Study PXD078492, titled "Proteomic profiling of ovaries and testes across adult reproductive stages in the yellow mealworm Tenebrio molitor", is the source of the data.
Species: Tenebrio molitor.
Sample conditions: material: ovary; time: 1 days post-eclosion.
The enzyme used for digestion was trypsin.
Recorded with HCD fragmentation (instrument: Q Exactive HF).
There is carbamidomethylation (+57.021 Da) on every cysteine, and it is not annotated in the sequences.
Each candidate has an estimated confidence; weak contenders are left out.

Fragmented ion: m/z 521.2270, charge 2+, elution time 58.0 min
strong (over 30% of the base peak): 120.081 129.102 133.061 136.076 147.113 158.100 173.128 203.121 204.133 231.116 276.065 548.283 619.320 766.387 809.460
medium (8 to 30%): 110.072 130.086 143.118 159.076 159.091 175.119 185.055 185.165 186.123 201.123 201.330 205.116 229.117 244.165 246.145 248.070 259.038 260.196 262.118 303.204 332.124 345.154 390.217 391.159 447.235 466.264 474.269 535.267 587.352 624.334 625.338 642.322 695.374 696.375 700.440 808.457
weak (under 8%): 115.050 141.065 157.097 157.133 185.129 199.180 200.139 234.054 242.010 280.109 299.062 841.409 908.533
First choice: DCFATGWGK - confident, 99%
Formula: C46H64N12O14S
Source protein: Phenoloxidase-activating factor 2 (GEV33_014636, A0A8J6H4W3)
Precursor neutral mass: 1040.439 Da
Residues whose order the peaks leave open: D1-C2
Assigned peaks:
147.113,y1
204.133,y2
390.217,y3
447.235,y4
548.283,y5
619.320,y6
766.387,y7
276.065,b2
129.102,y1-H2O
130.086,y1-NH3
186.123,y2-H2O
248.070,a2
345.154,internal-TGW
120.081,immonium F
159.091,immonium W
Further peaks fit a co-eluting peptide: MVLASAYGVK, charge 2, m/z 519.79; its peaks: b2 231.116, y3 303.204, y4 466.264, y6 624.334, y7 695.374, y8 808.457